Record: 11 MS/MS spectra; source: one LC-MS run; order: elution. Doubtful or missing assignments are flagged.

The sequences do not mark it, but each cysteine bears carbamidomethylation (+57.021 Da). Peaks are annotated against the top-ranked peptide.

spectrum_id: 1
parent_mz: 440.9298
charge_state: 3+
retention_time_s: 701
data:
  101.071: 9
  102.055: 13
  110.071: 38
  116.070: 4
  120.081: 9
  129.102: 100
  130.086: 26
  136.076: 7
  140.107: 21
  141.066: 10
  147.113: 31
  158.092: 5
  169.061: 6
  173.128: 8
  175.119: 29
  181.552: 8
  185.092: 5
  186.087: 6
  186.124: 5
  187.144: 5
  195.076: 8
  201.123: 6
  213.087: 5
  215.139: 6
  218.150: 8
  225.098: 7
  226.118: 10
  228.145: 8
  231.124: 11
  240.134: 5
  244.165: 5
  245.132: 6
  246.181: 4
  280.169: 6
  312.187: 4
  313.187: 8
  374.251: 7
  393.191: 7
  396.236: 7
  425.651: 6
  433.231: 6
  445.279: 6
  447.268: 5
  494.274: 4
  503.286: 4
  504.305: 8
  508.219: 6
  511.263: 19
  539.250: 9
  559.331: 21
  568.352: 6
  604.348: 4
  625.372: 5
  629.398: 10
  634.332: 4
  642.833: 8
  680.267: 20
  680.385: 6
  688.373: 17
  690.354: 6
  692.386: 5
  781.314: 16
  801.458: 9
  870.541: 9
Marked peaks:
101.071,imm. Q
110.071,imm. H
129.102,y(1)-H2O
130.086,y(1)-NH3
147.113,y(1)
158.092,a(2)
169.061,b(2)-NH3
186.087,b(2)
246.181,y(2)
433.231,b(4)-H2O
445.279,y(4)
494.274,b(8)-NH3^2
504.305,y(8)^2
568.352,y(9)^2
625.372,y(10)^2
629.398,y(5)
692.386,b(6)
870.541,y(7)
Call: ANKHQIK[Propionyl]QAVK
Assignment confidence: 0.90
Other possibilities: nothing close
Theoretical neutral mass: 1319.7674 Da
Order not fixed by the main ion series: Q5-I6, Q8-A9

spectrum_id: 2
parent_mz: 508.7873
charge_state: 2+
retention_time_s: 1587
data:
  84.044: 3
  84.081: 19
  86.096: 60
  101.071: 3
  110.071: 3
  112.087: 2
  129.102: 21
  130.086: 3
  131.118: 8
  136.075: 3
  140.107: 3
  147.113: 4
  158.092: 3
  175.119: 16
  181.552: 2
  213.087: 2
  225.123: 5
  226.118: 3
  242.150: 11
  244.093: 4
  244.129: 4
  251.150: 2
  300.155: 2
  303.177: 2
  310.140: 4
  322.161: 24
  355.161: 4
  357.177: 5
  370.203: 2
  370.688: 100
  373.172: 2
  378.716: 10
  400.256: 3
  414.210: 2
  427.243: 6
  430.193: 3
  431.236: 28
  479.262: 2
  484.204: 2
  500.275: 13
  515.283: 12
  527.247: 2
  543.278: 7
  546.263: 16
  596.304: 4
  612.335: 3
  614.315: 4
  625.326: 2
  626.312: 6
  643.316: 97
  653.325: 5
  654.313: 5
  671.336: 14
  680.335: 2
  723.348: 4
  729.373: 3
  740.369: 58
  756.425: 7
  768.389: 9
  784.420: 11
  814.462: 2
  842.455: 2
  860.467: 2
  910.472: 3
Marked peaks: no assignments
Call: not identified

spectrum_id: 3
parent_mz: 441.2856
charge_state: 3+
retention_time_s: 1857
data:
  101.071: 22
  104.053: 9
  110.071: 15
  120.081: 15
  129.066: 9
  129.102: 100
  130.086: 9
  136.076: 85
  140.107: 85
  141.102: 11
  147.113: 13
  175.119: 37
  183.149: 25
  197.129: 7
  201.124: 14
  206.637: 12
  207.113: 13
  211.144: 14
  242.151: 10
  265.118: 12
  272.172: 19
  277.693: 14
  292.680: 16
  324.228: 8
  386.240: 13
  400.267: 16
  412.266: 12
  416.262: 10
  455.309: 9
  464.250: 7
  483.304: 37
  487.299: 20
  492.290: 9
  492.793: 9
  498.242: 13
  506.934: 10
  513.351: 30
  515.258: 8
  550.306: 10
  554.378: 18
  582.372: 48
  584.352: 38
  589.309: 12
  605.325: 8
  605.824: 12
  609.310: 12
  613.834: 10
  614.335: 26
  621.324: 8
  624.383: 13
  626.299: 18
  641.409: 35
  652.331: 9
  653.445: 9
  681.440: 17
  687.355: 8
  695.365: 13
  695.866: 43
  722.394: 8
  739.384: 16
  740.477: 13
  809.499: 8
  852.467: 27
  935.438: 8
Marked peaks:
101.071,imm. Q
175.119,y(1)
206.637,b(3)^2
272.172,y(2)
400.267,y(3)
412.266,b(3)
455.309,a(4)
483.304,b(4)
513.351,y(4)
554.378,a(5)
582.372,b(5)
624.383,y(5)-NH3
641.409,y(5)
653.445,a(6)
681.440,b(6)
740.477,y(6)
809.499,b(7)
Call: RAK[Propionyl]AVVQLKPR
Assignment confidence: 0.90
Other possibilities: nothing close
Theoretical neutral mass: 1320.8354 Da
Order not fixed by the main ion series: R1-K3

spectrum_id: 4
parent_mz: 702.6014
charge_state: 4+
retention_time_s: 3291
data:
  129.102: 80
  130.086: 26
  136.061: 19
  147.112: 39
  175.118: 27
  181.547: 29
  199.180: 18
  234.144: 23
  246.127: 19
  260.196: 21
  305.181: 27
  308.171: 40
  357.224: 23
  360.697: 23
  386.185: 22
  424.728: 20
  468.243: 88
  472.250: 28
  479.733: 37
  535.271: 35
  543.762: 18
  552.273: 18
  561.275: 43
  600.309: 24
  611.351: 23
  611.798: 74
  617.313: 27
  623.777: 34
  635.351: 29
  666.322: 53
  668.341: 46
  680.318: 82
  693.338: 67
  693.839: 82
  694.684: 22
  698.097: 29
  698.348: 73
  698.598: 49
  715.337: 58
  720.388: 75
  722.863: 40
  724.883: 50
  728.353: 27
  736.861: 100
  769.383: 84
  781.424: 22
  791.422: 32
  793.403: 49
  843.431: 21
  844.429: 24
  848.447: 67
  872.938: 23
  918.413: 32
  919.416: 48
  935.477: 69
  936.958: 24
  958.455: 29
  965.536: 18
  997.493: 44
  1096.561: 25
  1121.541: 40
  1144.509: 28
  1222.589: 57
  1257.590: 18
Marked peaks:
129.102,y(1)-H2O
130.086,y(1)-NH3
147.112,y(1)
234.144,y(2)
611.798,y(10)-H2O^2
698.097,prec-H2O^4
698.348,prec-NH3^4
698.598,prec-NH3^4+i
1121.541,y(20)^2
1222.589,y(10)-H2O
Call: QRPPSGAGSVTPERM[Oxidation]EGNHLHRYSK
Assignment confidence: 0.35
Other possibilities: nothing close

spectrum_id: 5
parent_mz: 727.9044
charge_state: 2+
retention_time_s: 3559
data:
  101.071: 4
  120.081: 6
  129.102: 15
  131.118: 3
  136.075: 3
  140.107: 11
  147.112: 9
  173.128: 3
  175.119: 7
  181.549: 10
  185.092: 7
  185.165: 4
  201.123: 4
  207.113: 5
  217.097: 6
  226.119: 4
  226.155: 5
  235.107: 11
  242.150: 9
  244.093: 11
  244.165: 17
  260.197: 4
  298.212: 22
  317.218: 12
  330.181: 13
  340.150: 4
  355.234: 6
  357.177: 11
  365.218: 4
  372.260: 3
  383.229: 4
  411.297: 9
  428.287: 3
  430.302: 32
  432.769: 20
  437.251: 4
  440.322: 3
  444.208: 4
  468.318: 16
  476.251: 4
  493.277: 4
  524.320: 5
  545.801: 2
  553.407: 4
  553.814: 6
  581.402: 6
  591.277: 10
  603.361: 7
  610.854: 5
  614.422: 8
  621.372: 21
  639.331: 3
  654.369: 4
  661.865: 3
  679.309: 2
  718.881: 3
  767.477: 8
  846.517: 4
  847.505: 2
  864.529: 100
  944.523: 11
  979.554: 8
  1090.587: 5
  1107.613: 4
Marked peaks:
101.071,imm. Q
120.081,imm. F
129.102,y(1)-H2O
147.112,y(1)
173.128,int(SL-CO)
201.123,int(SL)
207.113,a(2)
217.097,b(2)-H2O
226.155,y(2)-H2O
235.107,b(2)
242.150,int(LQ)
244.093,int(QD)
244.165,y(2)
330.181,b(3)-H2O
355.234,y(3)-NH3
357.177,int(LQD)
372.260,y(3)
432.769,y(7)^2
444.208,int(SLQD)
476.251,b(4)
493.277,int(PPNK[Propionyl])
524.320,int(PNK[Propionyl]K)
545.801,y(9)-NH3^2
591.277,b(5)
610.854,y(10)^2
621.372,int(PPNK[Propionyl]K)
654.369,y(11)^2
767.477,y(6)
847.505,y(7)-NH3
864.529,y(7)
979.554,y(8)
1090.587,y(9)-NH3
1107.613,y(9)
Call: FSLQDPPNK[Propionyl]KPK
Assignment confidence: 0.65
Other possibilities: FSLQDPPNKK[Propionyl]PK, 0.20
Localization is not certain.

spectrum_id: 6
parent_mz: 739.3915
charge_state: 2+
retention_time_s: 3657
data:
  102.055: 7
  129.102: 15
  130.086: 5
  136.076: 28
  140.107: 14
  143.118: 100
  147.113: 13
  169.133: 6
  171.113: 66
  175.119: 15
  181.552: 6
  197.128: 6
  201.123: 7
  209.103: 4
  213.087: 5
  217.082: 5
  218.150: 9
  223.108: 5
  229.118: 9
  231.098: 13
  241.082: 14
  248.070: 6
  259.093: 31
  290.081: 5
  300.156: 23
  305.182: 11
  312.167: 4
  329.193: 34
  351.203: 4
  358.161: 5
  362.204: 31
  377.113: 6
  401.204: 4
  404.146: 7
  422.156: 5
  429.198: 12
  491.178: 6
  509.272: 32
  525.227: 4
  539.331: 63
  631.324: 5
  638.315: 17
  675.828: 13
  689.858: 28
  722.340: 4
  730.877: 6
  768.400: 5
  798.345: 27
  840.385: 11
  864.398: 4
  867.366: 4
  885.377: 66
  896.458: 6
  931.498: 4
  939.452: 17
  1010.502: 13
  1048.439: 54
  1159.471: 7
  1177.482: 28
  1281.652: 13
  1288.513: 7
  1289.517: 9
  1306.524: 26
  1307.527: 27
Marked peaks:
169.133,a(2)
175.119,y(1)
197.128,b(2)
312.167,y(3)-NH3
329.193,y(3)
539.331,y(5)
689.858,y(12)^2
730.877,prec-NH3^2
768.400,y(7)
896.458,y(8)
939.452,b(8)
1010.502,y(9)
1281.652,y(11)
Call: VPSK[Propionyl]NQNDPLPGR
Assignment confidence: 0.80
Other possibilities: nothing close

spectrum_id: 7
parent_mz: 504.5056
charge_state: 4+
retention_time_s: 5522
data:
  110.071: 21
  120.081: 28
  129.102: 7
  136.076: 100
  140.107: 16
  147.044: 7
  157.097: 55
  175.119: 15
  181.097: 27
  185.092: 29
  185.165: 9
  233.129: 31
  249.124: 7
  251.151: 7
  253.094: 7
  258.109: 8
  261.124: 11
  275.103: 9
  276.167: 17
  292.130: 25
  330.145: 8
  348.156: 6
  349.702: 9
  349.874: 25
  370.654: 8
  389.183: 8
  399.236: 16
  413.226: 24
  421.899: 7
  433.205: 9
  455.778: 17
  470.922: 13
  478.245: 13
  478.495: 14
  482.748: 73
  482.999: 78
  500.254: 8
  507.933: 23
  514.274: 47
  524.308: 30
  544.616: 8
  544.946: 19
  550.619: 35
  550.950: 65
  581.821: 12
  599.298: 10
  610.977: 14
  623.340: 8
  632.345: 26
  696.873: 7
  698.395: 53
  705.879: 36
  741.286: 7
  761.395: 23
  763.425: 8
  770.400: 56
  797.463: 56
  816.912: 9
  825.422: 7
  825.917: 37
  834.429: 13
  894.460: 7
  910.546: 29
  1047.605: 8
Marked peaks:
110.071,imm. H
120.081,imm. F
136.076,imm. Y
157.097,a(2)
175.119,y(1)
185.092,b(2)
233.129,int(PY-CO)
249.124,int(FT)
251.151,int(HL)
253.094,int(DH)
258.109,int(QE)
261.124,int(PY)
276.167,y(2)
292.130,int(YQ)
330.145,b(3)-H2O
348.156,b(3)
349.702,y(5)^2
349.874,y(8)^3
389.183,int(PYQ)
399.236,y(6)^2
413.226,y(3)
421.899,y(10)^3
455.778,y(7)^2
470.922,y(11)^3
482.748,y(15)^4
482.999,y(15)^4+i
500.254,prec-NH3^4
514.274,y(4)
524.308,y(8)^2
581.821,y(9)^2
610.977,y(14)^3
623.340,y(10)-H2O^2
632.345,y(10)^2
696.873,y(11)-H2O^2
698.395,y(5)
705.879,y(11)^2
761.395,y(12)-H2O^2
770.400,y(12)^2
797.463,y(6)
825.422,y(13)-H2O^2
825.917,y(13)-NH3^2
834.429,y(13)^2
910.546,y(7)
1047.605,y(8)
Call: SPYQEFTDHLVK[Propionyl]THTR
Assignment confidence: 0.90
Other possibilities: nothing close
Theoretical neutral mass: 2013.9908 Da
Order not fixed by the main ion series: none

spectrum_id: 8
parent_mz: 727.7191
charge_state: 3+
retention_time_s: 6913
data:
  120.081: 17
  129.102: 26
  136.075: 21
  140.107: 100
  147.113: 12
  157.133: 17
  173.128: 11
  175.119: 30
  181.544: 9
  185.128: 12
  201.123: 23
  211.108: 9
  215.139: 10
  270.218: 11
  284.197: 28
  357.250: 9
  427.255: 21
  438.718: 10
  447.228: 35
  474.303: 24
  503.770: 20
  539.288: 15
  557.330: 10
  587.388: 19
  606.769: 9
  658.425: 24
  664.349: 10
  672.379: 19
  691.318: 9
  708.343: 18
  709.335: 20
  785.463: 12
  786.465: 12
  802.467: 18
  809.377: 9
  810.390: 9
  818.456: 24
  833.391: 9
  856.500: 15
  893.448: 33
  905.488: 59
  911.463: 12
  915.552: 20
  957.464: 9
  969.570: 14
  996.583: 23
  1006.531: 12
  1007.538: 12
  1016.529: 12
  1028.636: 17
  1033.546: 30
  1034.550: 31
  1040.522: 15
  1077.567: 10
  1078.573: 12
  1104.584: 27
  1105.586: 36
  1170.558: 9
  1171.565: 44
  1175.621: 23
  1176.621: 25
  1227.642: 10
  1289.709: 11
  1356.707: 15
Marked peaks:
175.119,y(1)
438.718,b(7)-NH3^2
447.228,b(7)^2
474.303,y(4)
503.770,b(8)^2
539.288,b(9)^2
587.388,y(5)
658.425,y(6)
691.318,b(6)-H2O
818.456,y(7)
893.448,b(7)
905.488,y(8)
1006.531,b(8)
1007.538,b(8)+i
1016.529,y(9)-NH3
1033.546,y(9)
1034.550,y(9)+i
1077.567,b(9)
1078.573,b(9)+i
1104.584,y(10)
1105.586,y(10)+i
1175.621,y(11)
1176.621,y(11)+i
Call: EHGSNK[Propionyl]K[Propionyl]LAAQSCALSLVR
Assignment confidence: 0.90
Other possibilities: nothing close
Theoretical neutral mass: 2180.1372 Da
Order not fixed by the main ion series: E1-K7, S16-V18

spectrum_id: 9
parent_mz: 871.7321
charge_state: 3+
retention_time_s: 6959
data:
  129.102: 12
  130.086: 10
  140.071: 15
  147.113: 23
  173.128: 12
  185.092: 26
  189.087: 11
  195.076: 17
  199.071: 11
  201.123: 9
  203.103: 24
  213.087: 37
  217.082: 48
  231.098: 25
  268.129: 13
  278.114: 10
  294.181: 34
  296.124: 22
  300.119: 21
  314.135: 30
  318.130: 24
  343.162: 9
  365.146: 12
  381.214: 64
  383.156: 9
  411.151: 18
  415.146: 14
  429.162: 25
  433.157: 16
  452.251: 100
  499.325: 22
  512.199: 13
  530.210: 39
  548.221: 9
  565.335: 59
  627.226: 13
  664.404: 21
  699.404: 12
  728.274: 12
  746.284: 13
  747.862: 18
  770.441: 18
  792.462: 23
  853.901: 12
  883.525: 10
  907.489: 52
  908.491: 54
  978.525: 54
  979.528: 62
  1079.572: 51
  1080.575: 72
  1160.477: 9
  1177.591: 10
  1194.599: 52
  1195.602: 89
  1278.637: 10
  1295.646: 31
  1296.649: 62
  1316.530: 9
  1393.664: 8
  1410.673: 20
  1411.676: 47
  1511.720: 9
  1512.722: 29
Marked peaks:
129.102,y(1)-H2O
130.086,y(1)-NH3
147.113,y(1)
201.123,y(2)-NH3
499.325,y(4)
699.404,y(6)
770.441,y(7)
883.525,y(8)
Call: AAAPAPEEEMDECEQALAAEPK[Propionyl]AK with an M+1 precursor
Assignment confidence: 0.25
Other possibilities: AAAPAPEEEMDECEQALAAEPKAK[Propionyl] with an M+1 precursor, 0.15
Localization is not certain.

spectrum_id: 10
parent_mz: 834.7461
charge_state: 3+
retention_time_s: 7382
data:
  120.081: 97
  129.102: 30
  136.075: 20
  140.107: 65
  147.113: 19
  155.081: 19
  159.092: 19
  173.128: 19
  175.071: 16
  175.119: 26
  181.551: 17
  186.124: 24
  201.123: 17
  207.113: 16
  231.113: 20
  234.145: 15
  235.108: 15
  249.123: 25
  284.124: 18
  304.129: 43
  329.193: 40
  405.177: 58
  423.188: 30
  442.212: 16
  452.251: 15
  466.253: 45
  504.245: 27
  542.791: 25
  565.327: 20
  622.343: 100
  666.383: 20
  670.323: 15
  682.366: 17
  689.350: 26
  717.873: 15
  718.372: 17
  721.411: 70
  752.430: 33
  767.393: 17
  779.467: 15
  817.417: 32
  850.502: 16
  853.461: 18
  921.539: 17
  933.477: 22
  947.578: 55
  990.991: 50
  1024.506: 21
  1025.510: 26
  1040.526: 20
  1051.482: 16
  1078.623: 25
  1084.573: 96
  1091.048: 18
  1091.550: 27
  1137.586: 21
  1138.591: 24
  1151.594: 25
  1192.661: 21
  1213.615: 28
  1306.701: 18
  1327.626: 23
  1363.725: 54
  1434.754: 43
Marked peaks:
120.081,imm. F
155.081,int(GP)
173.128,int(TV-CO)
175.071,b(2)
175.119,y(1)
201.123,int(TV)
207.113,int(SF-CO)
231.113,int(FT-H2O)
235.108,int(SF)
249.123,int(FT)
304.129,b(3)-H2O
329.193,y(3)
405.177,b(4)-H2O
423.188,b(4)
466.253,y(4)
504.245,b(5)-H2O
622.343,y(6)
682.366,y(13)^2
721.411,y(7)
853.461,y(16)^2
933.477,y(17)^2
947.578,y(9)
990.991,y(18)^2
1040.526,y(19)^2
1078.623,y(10)
1091.048,y(20)^2
1091.550,y(20)^2+i
1192.661,y(11)
1306.701,y(12)
1363.725,y(13)
1434.754,y(14)
Call: SSFTVDCSK[Propionyl]AGNNMLLVGVHGPR
Assignment confidence: 0.90
Other possibilities: nothing close
Theoretical neutral mass: 2501.2155 Da
Order not fixed by the main ion series: S8-K9, G18-V19, G21-P22

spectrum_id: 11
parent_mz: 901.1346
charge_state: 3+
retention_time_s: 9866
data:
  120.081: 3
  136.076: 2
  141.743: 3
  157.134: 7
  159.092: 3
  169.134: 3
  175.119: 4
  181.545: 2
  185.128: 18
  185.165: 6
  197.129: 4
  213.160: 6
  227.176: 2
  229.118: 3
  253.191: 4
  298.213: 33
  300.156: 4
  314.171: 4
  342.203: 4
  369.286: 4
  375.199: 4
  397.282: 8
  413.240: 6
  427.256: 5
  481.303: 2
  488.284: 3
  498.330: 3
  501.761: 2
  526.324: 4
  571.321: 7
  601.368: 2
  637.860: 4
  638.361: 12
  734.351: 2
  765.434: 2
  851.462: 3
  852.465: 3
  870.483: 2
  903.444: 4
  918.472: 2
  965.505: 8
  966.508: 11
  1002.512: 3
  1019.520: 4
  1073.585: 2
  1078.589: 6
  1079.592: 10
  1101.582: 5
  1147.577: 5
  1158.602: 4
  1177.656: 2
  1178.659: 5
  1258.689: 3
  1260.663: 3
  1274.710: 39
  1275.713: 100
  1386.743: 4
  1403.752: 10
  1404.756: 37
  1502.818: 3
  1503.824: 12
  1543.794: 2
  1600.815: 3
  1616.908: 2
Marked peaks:
120.081,imm. F
159.092,imm. W
175.119,y(1)
501.761,b(9)^2
734.351,y(6)
903.444,b(8)
918.472,y(7)
1002.512,b(9)
1019.520,y(8)
1073.585,a(10)
1101.582,b(10)
1147.577,y(9)
1158.602,b(11)
1260.663,y(10)
1543.794,y(12)
1600.815,y(13)
Call: RQFASQANVVGPWIQTK[Propionyl]MEEIGR
Assignment confidence: 0.35
Other possibilities: nothing close

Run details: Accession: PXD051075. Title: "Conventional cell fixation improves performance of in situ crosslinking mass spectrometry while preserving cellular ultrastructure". The study covers Escherichia coli and Homo sapiens. Sample details: strain: A549; material: cells; treatment: no fixation; dose: 1 mM labeling reagent; time: 30 min labeling; medium: Ham's F-12K with 10% FBS. Digestion of the proteins employed trypsin. Spectra from Orbitrap Eclipse, fragmentation method HCD.